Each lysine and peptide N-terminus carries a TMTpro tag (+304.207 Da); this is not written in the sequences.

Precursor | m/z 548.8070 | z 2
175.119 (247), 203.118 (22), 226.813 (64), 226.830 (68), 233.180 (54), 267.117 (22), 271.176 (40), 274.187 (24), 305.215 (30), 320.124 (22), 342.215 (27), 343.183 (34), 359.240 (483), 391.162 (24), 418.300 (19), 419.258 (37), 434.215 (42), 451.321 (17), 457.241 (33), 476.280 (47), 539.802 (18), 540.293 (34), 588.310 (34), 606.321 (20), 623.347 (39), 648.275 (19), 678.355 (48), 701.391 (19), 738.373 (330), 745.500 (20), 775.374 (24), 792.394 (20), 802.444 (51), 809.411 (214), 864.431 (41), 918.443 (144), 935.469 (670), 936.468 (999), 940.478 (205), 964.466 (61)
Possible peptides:
* NGFDAIR (likely, 65%)
* NGFDALR (unlikely, 35%)
The sequence fits with Ile and with Leu.
Peaks accounted for (best match): y3 359.24 | b4 738.37 | y1 175.12 | b5 809.41 | y6 678.36 | b2 476.28 | y2-NH3 271.18 | b3 623.35 | b1 419.26 | precursor-NH3^2+ 540.29 | y4-NH3 457.24 | intact tag 305.22 | y3-NH3 342.22 | int(GFDA) 391.16 | int(GFD) 320.12 | b3-NH3 606.32 | precursor-H2O^2+ 539.80

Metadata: Proteins were proteolysed with trypsin. Acquisition was done on Orbitrap Fusion Lumos.